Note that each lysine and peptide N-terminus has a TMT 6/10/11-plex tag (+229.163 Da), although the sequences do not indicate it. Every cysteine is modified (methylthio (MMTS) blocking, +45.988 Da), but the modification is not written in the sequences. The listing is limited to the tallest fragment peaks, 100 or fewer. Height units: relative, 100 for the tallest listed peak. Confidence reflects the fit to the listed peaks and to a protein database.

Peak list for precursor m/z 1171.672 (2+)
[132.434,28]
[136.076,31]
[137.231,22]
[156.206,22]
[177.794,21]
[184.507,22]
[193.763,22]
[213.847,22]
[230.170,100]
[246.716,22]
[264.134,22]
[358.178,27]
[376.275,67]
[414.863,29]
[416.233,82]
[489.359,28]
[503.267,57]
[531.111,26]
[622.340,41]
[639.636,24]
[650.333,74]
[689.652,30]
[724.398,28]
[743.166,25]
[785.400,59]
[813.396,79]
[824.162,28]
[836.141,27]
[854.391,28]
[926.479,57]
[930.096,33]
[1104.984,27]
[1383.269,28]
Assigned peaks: cleaved tag (230.170), b2 (416.233), b5 (813.396), b4 (650.333), y1 (376.275), a5 (785.400), b3 (503.267), b6 (926.479), a4 (622.340), Y immonium (136.076), y2 (489.359)
Best candidate: ADSFYIIESGEVSILIK
Estimated confidence: good
PTMs: only the fixed ones
Chemical formula: C103[13C]8H178N20[15N]2O32
Monoisotopic mass: 2341.3187 Da
Intensity explained: 55%
Bonds covered: 7 of 16
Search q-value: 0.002
Source protein: cAMP-dependent protein kinase type II-alpha regulatory subunit (PRKAR2A, G1U522)
Taxon: Oryctolagus cuniculus
Measured neutral mass: 2341.329 Da

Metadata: Sample from Oryctolagus cuniculus. The sample: strain: New Zealand White; material: left ventricular myocardium; tmt channels: daunorubicin-treated and saline control, 3 animals each. Enzyme used for proteolysis: trypsin. The peptide ions were fragmented by HCD; the mass spectrometer was Q Exactive.